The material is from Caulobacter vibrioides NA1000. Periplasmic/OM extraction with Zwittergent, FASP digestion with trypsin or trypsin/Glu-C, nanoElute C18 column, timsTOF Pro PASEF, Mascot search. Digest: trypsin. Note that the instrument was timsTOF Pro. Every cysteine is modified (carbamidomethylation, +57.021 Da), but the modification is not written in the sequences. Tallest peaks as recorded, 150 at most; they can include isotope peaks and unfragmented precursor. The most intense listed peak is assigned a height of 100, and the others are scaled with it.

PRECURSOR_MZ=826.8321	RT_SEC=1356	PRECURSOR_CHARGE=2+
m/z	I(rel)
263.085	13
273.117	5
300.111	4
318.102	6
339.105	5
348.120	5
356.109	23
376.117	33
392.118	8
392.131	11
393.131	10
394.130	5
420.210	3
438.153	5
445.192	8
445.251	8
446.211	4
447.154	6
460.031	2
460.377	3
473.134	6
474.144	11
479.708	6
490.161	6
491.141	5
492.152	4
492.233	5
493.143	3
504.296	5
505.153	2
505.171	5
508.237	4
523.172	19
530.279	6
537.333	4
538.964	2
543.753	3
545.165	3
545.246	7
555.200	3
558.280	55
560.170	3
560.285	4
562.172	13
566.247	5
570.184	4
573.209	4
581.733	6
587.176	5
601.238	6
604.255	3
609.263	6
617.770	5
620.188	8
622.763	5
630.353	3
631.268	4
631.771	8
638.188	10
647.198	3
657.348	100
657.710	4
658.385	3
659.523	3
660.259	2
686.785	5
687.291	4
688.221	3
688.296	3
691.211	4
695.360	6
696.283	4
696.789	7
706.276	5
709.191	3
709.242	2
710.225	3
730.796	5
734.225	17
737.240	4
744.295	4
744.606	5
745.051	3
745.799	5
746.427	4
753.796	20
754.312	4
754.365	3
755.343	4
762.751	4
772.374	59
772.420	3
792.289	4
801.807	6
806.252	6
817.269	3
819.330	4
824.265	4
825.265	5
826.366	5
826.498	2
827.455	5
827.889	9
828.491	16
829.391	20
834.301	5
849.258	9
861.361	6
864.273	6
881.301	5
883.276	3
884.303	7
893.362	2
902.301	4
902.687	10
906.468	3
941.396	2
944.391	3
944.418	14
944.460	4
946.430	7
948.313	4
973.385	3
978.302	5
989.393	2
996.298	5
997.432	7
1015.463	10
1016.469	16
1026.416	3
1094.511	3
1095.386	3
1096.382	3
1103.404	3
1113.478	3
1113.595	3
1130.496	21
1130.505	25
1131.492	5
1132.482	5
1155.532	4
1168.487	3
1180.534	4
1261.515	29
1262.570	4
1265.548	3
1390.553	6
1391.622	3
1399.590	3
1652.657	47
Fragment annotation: 263.09 [y2] | 392.13 [y3] | 523.17 [y4] | 638.19 [y5] | 709.24 [y6] | 824.27 [y7] | 996.30 [y9] | 1095.39 [y10] | 445.19 [b3] | 558.28 [b4] | 657.35 [b5] | 772.37 [b6] | 829.39 [b7] | 944.42 [b8] | 1015.46 [b9] | 508.24 [b9++] | 1130.50 [b10] | 1261.52 [b11] | 631.27 [b11++] | 1390.55 [b12] | 505.15 [y4-H2O] | 620.19 [y5-H2O] | 691.21 [y6-H2O] | 806.25 [y7-H2O] | 978.30 [y9-H2O] | 300.11 [b2-NH3] | 754.37 [b6-H2O] | 755.34 [b6-NH3] | 997.43 [b9-H2O] | 1113.48 [b10-NH3] | 622.76 [b11-NH3++] | 686.79 [b12-H2O++] | 744.30 [b13-H2O++] | 1652.66 [parent] | 376.12 [internal-DME] | 447.15 [internal-ADME] | 491.14 [internal-DMED] | 687.29 [b12-H2O++ isotope] | 1096.38 [y10 isotope] | 1131.49 [b10 isotope]
Best hit: RCQIVDGDADMEDE, probability 99%
Monoisotopic mass: 1651.6454 Da
Mass error: +2.6 ppm
Share of listed intensity explained: 49%
Bonds covered: 10 of 13
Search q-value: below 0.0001
Species: Caulobacter vibrioides
Order not shown by the fragments: R1-Q3, D13-E14